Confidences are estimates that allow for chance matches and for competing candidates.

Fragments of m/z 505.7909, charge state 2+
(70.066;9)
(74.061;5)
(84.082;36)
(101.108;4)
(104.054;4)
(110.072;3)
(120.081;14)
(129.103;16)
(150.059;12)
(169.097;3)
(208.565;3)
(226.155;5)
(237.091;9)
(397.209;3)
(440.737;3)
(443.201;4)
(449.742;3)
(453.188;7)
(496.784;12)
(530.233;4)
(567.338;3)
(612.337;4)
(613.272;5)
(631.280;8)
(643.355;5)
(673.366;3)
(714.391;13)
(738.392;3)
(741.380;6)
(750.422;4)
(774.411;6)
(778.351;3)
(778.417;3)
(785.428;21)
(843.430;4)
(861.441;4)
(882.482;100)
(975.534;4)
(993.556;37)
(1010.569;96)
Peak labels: imm P (70.066); imm K-NH3 (84.082); a1 (101.108); b2 (226.155); prec-H2O++ (496.784); y7 (643.355); y8 (714.391); y9 (785.428); y10 (882.482)
Match: KPAASRGGPGL
Conf.: 90%
Precursor mass error: +0.4 ppm
Source protein: FYN-binding protein 1 (FYB1, O15117)
Position in protein: 265-275
Protein's organism: Homo sapiens
Residues the ladder does not order: S5-L11

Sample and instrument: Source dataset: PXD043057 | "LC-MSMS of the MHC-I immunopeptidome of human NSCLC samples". The origin of the sample is Homo sapiens. Experimental condition: material: lung tumor tissue; clinical group: non-small cell lung carcinoma; extract: MHC class I immunoprecipitation (W6/32), eluted peptides. Take into account that no protease digestion was applied to these peptides. MS used: orbitrap.